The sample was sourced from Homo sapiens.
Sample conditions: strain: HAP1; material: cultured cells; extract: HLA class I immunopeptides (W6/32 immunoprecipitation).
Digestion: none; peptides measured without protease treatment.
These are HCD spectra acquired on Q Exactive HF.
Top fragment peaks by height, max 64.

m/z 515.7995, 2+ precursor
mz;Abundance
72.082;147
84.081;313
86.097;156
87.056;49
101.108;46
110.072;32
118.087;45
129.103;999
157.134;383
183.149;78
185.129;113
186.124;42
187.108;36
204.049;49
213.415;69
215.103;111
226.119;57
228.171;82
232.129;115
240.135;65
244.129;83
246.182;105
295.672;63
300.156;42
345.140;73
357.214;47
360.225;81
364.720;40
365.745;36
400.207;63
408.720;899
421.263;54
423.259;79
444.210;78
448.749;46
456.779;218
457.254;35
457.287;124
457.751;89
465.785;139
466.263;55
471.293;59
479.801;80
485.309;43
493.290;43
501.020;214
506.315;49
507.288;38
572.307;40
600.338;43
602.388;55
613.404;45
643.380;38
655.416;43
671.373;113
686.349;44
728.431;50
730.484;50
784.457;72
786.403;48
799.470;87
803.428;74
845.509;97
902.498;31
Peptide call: KVSEQVKNV (confidence 0.99)
Elemental formula: C44H79N13O15
Precursor error: +2.5 ppm
Intensity explained: 22%
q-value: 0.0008
Protein: Peptidyl-prolyl cis-trans isomerase FKBP3 (FKBP3, Q00688)
Location: 80-88
Precursor neutral mass: 1029.584 Da
Order not fixed by the main ion series: S3-Q5
Peak identities: y(1) +V 118.087, y(2) +N 232.129, y(3) +K 360.225, y(7) 803.428, y(8) +V 902.498, b(2) +KV 228.171, b(5) +SEQ 572.307, b(6) +V 671.373, b(7) +K 799.470, y(2)-NH3 215.103, y(7)-NH3 786.403, b(8)-NH3++ 448.749, a(1) 101.108, a(6) 643.380, precursor-NH3++ 507.288, Imm-V 72.082, Imm-K-NH3 84.081, Imm-N 87.056